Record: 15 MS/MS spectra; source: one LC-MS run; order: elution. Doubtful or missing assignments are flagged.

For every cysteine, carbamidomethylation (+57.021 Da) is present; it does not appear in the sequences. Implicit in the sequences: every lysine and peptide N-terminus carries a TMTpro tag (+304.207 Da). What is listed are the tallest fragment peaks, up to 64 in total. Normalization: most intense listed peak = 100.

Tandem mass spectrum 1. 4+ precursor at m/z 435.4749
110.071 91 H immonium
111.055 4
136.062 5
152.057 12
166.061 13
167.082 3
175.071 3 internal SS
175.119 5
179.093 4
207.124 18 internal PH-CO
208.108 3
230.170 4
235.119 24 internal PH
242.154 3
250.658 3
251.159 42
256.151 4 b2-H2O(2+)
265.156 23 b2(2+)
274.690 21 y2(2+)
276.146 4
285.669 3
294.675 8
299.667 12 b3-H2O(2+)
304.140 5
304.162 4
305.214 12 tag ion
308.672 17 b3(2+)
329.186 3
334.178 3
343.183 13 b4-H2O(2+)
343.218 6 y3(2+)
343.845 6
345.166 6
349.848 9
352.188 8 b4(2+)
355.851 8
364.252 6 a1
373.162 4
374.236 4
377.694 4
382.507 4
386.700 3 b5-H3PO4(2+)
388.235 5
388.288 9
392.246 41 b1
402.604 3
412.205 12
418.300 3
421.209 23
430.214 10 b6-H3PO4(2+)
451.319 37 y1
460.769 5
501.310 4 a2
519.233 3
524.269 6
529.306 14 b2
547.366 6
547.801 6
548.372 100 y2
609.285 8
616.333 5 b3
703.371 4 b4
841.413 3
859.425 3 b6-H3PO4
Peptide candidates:
  SHSSS(+79.97)SPHPK - 50%
  SHSSSS(+79.97)PHPK - 40%
  SHSS(+79.97)SSPHPK - 5%

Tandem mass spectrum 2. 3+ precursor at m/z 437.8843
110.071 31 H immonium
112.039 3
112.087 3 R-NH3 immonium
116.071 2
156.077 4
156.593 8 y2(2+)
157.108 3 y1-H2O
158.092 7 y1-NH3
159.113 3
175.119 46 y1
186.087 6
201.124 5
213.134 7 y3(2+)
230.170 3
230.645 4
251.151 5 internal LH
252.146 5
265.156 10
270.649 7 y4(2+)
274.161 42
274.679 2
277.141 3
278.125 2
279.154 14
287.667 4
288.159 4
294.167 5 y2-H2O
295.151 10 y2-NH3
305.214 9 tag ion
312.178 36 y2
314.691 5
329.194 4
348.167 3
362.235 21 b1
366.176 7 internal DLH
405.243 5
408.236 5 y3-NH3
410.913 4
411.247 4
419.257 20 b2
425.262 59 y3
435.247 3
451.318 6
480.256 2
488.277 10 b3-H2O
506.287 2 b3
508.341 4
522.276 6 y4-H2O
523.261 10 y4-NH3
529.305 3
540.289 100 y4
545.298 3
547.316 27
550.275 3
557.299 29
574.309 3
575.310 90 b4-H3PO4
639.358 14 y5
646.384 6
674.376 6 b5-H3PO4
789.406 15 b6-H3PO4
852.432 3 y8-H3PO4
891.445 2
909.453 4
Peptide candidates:
  GGSS(+79.97)VDLHR - 90%
  GGS(+79.97)SVDLHR - 5%

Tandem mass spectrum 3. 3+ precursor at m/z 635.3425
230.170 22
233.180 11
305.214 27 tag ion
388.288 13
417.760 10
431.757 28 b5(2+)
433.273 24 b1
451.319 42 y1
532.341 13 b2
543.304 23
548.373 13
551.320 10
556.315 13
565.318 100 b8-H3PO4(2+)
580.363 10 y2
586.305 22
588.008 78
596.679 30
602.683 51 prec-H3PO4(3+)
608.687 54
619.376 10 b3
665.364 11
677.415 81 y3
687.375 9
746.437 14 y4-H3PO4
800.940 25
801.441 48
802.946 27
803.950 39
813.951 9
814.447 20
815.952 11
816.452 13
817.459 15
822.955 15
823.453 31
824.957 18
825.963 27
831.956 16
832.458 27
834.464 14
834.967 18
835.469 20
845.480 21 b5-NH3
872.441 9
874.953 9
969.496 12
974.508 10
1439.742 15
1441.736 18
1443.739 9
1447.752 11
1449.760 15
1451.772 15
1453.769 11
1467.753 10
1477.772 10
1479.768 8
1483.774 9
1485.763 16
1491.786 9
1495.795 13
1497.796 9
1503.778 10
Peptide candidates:
  QVSSRPTS(+79.97)PEK - 95%

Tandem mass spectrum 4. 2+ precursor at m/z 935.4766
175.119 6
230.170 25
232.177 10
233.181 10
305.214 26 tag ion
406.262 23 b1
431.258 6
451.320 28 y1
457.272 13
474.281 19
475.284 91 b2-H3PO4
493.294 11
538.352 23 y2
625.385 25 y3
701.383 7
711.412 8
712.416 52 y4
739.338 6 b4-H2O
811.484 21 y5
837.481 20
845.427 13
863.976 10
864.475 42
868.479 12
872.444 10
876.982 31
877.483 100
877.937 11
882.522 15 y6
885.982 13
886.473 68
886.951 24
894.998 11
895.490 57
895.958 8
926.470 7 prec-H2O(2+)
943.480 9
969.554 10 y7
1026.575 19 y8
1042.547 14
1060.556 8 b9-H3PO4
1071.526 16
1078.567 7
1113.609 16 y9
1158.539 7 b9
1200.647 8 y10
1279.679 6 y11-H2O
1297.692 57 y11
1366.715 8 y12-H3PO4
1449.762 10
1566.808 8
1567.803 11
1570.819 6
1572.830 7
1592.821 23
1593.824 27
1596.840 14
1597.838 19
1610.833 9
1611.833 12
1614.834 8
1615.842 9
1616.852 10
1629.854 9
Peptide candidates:
  TS(+79.97)PSSGSAVSSSK - 98%

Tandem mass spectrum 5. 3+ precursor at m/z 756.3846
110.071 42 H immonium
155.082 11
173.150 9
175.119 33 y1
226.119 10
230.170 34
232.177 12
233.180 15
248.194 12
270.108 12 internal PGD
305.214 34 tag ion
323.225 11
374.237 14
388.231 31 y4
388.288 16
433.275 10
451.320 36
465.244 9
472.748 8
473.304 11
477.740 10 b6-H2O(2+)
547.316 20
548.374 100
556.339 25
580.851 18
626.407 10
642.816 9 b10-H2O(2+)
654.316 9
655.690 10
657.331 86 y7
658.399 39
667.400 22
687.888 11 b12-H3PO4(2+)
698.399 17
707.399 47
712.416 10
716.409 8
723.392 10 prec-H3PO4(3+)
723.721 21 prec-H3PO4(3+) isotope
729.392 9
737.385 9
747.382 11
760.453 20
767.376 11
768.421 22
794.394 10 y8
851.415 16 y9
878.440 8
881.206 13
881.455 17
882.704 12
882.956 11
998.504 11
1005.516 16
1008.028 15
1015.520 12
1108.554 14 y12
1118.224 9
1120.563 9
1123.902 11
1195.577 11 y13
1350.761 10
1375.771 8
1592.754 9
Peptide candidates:
  RS(+79.97)SGSIVSGSLGHPGDAAAR via the M+1 peak - 35%
  RSS(+79.97)GSIVSGSLGHPGDAAAR via the M+1 peak - 25%
  RSSGS(+79.97)IVSGSLGHPGDAAAR via the M+1 peak - 25%

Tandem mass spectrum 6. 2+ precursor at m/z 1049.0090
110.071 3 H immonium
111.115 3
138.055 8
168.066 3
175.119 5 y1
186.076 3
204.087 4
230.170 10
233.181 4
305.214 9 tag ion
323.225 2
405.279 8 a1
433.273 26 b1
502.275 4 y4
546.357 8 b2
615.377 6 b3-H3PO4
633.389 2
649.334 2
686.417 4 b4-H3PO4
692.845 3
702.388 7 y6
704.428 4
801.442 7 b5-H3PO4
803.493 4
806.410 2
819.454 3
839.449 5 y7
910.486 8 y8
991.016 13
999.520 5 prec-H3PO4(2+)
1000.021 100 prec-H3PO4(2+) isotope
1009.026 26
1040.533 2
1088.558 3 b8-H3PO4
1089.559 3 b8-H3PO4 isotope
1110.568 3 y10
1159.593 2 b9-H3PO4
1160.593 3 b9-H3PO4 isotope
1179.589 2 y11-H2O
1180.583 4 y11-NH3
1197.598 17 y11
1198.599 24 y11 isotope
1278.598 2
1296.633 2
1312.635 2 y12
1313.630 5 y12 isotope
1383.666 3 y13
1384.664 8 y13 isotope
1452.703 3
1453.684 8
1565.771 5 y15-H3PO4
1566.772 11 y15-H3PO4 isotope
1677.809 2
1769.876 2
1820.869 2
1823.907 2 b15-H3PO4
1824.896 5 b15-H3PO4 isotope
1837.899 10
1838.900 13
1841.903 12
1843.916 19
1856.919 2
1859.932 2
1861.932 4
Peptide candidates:
  QLS(+79.97)ADSAEAHSLNVNR via the M+1 peak - 80%
  QLSADS(+79.97)AEAHSLNVNR via the M+1 peak - 20%

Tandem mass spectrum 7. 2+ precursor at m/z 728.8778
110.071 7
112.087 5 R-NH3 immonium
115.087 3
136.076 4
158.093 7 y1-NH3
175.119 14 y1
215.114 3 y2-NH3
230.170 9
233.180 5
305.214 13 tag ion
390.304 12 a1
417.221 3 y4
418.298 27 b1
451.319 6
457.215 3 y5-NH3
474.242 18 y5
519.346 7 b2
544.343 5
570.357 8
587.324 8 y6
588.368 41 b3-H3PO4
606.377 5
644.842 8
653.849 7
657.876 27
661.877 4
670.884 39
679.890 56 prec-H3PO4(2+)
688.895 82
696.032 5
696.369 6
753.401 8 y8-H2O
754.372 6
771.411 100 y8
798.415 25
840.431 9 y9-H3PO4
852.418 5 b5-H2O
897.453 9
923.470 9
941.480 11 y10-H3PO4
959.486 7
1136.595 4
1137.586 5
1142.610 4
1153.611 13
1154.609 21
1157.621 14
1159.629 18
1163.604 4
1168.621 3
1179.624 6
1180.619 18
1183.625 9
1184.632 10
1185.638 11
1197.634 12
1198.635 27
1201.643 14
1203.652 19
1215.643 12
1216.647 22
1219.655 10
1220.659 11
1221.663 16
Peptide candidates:
  LTS(+79.97)PSLGGQGR - 99%

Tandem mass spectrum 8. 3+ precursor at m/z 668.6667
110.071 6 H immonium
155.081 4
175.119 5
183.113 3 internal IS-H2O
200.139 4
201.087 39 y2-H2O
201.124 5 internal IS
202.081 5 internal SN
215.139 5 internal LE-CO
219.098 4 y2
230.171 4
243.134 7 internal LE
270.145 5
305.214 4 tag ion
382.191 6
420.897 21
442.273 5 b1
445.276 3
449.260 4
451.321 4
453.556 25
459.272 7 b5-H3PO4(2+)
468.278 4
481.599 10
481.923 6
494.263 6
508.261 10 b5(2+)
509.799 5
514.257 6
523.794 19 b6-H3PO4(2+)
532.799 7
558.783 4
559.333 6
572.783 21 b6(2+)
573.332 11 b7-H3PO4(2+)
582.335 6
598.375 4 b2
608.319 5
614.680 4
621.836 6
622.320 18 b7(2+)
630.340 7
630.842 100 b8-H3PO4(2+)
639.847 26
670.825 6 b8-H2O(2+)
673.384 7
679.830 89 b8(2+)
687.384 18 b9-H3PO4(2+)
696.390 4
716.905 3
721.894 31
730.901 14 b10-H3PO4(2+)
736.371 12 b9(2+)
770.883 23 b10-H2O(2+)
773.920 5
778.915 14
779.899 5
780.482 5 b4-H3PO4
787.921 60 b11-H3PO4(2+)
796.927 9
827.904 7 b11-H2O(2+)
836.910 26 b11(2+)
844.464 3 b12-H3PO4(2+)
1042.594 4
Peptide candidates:
  HRS(+79.97)IHEVDISNLEA - 99%

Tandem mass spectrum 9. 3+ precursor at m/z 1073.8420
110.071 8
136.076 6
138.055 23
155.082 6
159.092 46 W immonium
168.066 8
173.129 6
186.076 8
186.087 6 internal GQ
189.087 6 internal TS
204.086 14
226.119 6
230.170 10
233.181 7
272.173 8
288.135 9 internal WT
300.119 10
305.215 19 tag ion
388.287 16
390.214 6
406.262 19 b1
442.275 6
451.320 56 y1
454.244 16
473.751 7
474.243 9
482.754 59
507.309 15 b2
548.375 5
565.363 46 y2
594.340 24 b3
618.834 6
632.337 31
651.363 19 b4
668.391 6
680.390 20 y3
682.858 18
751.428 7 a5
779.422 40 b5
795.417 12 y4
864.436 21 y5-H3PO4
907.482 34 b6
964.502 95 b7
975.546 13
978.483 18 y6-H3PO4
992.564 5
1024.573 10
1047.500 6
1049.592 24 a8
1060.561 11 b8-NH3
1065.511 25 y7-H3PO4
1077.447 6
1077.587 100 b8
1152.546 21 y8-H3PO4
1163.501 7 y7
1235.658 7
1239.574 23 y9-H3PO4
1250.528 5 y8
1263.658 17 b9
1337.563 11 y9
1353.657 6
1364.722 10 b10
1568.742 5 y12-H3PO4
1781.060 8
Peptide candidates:
  TTSGQQGIWTSTESLSSSNS(+79.97)DDNK via the M+1 peak - 99%

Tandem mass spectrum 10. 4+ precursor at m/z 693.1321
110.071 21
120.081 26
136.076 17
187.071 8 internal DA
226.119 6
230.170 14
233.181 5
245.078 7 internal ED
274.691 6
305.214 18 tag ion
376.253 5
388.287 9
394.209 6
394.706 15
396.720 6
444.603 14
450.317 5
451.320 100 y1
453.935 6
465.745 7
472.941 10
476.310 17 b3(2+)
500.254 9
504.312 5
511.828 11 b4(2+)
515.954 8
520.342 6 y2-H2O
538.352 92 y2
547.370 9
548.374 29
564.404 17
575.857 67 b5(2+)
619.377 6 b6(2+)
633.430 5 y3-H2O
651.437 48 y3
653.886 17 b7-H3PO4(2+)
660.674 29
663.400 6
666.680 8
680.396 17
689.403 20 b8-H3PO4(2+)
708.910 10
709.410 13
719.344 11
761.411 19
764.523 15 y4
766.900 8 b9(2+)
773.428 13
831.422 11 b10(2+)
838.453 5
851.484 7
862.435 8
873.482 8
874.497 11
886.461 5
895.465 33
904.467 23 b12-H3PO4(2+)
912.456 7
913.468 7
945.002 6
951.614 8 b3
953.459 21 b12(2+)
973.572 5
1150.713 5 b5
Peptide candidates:
  KVDAQSS(+79.97)AGEEDVLLSK via the M+1 peak - 85%
  KVDAQS(+79.97)SAGEEDVLLSK via the M+1 peak - 10%

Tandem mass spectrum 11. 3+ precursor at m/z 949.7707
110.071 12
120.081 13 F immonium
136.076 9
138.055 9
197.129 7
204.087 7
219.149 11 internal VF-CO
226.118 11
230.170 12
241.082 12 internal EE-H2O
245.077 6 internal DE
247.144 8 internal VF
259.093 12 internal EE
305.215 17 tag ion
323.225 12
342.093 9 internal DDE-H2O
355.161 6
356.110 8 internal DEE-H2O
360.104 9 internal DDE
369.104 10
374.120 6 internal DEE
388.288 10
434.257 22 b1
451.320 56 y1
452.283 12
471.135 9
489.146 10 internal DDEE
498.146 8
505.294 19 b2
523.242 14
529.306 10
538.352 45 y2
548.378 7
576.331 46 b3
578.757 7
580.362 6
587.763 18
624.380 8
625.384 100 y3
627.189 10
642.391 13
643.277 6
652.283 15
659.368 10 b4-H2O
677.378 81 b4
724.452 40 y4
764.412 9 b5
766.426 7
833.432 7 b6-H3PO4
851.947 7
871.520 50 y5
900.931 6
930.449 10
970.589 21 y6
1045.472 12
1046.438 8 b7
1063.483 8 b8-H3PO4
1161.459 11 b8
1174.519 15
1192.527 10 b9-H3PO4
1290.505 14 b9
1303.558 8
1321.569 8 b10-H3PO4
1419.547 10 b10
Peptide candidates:
  EAATSS(+79.97)DDEEEDDVVFVSSK - 90%
  EAATS(+79.97)SDDEEEDDVVFVSSK - 10%

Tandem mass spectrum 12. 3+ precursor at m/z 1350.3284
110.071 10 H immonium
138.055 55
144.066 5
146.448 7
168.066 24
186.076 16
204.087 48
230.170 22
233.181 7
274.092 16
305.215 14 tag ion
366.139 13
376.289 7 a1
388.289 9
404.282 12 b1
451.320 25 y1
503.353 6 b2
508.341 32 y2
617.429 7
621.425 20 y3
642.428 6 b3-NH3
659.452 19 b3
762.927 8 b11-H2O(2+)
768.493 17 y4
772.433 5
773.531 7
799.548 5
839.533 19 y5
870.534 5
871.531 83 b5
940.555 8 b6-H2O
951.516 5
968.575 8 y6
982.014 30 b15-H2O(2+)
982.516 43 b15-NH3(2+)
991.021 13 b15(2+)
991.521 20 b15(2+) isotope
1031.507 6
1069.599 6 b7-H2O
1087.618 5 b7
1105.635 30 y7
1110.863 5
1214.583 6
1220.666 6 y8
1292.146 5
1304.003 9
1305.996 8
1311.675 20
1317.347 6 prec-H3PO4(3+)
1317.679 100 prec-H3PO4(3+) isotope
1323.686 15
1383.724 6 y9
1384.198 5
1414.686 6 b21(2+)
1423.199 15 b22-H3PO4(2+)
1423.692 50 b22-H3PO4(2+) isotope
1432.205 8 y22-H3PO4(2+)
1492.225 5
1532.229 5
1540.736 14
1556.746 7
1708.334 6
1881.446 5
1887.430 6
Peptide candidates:
  VVRPDSELGERPPEDNQS(+79.97)FQYDHEAFLGK via the M+1 peak - 45%
  VVRPDS(+79.97)ELGERPPEDNQSFQYDHEAFLGK via the M+1 peak - 30%
  VVRPDSELGERPPEDN(+0.98)QS(+79.97)FQYDHEAFLGK - 10%
  VVRPDSELGERPPEDNQ(+0.98)S(+79.97)FQYDHEAFLGK - 5%

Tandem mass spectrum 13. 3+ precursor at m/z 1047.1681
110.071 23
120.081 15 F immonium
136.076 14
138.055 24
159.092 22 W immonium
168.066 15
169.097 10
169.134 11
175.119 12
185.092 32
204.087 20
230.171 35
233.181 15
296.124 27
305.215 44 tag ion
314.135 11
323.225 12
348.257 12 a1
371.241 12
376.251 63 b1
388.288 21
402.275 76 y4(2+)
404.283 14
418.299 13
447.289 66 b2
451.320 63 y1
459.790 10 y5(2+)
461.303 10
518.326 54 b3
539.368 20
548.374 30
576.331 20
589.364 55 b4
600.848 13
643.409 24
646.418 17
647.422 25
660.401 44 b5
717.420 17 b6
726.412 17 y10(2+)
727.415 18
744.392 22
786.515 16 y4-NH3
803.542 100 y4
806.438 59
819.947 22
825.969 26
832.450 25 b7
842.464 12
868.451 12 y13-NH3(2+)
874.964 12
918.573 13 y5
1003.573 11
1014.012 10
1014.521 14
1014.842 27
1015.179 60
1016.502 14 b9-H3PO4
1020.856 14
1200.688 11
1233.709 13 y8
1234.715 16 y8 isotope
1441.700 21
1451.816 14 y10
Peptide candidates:
  AAAAAGDS(+79.97)DSWDADAFSVEDPVRK - 80%
  AAAAAGDSDS(+79.97)WDADAFSVEDPVRK - 15%

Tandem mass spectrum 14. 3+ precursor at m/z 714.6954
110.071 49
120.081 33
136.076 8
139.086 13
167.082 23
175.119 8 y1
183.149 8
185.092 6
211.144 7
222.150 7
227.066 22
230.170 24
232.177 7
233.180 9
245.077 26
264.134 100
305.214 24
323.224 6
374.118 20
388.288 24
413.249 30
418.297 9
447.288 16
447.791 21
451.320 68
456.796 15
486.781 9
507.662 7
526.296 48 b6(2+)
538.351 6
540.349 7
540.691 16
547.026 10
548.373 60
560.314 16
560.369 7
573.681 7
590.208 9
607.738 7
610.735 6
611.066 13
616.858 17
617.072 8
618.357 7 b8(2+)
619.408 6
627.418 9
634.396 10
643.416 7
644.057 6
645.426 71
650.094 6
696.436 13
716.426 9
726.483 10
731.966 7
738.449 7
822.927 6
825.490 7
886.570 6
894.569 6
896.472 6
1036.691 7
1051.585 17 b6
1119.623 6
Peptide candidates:
  LS(+79.97)RGRPLAEESEQER via the M+1 peak - 40%

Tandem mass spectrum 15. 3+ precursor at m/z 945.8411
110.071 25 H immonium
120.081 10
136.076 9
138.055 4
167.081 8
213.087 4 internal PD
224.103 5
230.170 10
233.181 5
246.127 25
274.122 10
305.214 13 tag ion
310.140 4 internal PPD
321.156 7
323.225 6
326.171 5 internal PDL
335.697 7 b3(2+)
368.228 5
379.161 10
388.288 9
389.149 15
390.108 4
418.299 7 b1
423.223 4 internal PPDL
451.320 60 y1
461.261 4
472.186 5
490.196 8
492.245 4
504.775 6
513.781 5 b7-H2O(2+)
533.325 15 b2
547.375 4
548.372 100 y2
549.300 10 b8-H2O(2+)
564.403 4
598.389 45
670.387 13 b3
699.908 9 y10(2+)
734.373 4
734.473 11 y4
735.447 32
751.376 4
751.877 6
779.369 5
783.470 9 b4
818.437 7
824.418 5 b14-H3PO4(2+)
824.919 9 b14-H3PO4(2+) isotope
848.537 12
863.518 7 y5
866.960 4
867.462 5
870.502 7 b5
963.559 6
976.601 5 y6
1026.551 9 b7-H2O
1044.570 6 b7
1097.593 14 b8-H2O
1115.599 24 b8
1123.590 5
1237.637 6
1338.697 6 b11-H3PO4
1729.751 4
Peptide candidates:
  IDHLSSSAPGS(+79.97)PPDLLESVPK via the M+1 peak - 70%
  IDHLSSS(+79.97)APGSPPDLLESVPK via the M+1 peak - 10%
  IDHLSS(+79.97)SAPGSPPDLLESVPK via the M+1 peak - 10%

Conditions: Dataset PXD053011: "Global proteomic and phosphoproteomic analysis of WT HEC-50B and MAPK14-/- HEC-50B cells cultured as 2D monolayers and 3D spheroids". The sample derives from Homo sapiens. The sample: strain: HEC-50B; material: cells; time: 12 days culture; extract: phosphopeptides (Fe-NTA enrichment); mixed conditions: wild type and MAPK14 knockout, 2D monolayer and 3D spheroid; fraction: 4. Digested with trypsin. The measurements used Orbitrap Exploris 480 as the mass spectrometer and HCD for fragmentation.